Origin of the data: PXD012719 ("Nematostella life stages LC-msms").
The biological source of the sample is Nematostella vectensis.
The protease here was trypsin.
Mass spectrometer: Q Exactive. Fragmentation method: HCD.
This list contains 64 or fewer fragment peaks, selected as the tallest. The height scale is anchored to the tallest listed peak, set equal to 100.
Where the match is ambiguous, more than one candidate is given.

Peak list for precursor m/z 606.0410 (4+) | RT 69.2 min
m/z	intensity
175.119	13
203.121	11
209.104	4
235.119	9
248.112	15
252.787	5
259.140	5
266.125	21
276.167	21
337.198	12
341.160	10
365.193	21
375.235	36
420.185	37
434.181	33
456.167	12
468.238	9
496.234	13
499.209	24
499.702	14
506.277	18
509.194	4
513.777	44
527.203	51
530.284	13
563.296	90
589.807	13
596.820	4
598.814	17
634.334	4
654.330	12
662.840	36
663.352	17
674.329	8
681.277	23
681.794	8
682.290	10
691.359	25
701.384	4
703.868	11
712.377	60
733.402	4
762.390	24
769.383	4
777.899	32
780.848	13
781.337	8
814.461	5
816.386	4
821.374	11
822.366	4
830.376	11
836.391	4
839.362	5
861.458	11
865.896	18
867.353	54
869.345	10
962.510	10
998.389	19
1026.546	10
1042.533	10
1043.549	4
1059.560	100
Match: C[Carbamidomethyl]GTHAPGWMVGAHPTVAQGMVTR (prob. 99%)
Modified residues: carbamidomethylation on C1; Elemental formula: C103H161N33O29S3; Calculated monoisotopic mass: 2420.1300 Da; Precursor error: +2.0 ppm; Bond coverage: 18 of 22; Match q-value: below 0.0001; Neutral mass: 2420.135 Da
Fragment ions: 175.119 y1, 209.104 internal-HA, 235.119 internal-HP, 259.140 y2-NH3, 266.125 internal-GAH, 276.167 y2, 341.160 internal-PGW, 365.193 internal-VGAH, 375.235 y3, 434.181 b8++, 456.167 b4, 499.209 a5, 499.702 b9++, 506.277 y4, 509.194 b5-H2O, 527.203 b5, 530.284 y10++, 563.296 y5, 589.807 y11-H2O++, 598.814 y11++, 634.334 y12++, 654.330 y13-NH3++, 662.840 y13++, 674.329 y6-NH3, 681.277 b7, 681.794 b13++, 682.290 b13++ iso1, 691.359 y6, 703.868 y14-NH3++, 712.377 y14++, 762.390 y7, 769.383 y15-NH3++, 777.899 y15++, 780.848 b15++, 821.374 b16-H2O++, 830.376 b16++, 839.362 a8, 861.458 y8, 865.896 b17++, 867.353 b8, 962.510 y9, 998.389 b9, 1042.533 y10-NH3, 1059.560 y10